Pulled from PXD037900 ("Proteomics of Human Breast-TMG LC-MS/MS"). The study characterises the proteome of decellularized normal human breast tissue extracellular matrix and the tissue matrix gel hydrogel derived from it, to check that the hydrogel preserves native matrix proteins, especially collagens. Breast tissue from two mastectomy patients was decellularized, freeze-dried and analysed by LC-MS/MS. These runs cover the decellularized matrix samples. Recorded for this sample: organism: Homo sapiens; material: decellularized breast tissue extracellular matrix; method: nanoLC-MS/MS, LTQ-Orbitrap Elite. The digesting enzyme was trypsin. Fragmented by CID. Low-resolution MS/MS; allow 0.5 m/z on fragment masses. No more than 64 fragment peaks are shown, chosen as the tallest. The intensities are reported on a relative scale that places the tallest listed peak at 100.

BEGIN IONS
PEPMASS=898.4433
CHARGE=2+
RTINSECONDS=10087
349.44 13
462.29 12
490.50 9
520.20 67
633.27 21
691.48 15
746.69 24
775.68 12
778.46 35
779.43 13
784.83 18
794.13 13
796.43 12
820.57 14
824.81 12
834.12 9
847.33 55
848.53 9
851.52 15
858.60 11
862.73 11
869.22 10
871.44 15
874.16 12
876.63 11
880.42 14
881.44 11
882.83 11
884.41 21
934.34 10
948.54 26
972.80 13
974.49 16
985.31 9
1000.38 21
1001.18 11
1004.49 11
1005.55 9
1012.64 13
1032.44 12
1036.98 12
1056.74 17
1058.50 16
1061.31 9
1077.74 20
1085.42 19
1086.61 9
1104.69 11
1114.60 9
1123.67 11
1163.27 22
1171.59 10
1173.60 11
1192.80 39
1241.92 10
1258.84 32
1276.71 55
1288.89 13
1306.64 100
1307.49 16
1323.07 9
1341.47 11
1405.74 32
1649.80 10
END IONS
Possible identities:
- GVAYVNDETTLIGNMAK: near certain, 99%
Elemental formula: C77H126N20O27S
Calculated mass: 1794.8822 Da
Precursor mass error: -5.7 ppm
Explained intensity: 48%
Bond coverage: 13 of 16
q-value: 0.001
Assignments: 349.44 y3 | 520.20 y5 | 633.27 y6 | 746.69 y7 | 847.33 y8 | 948.54 y9 | 1077.74 y10 | 1192.80 y11 | 1306.64 y12 | 1405.74 y13 | 784.83 y14++ | 820.57 y15++ | 490.50 b5 | 1276.71 b12 | 1649.80 b16 | 1032.44 b10-H2O | 462.29 a5 | 691.48 a7 | 1307.49 y12 isotope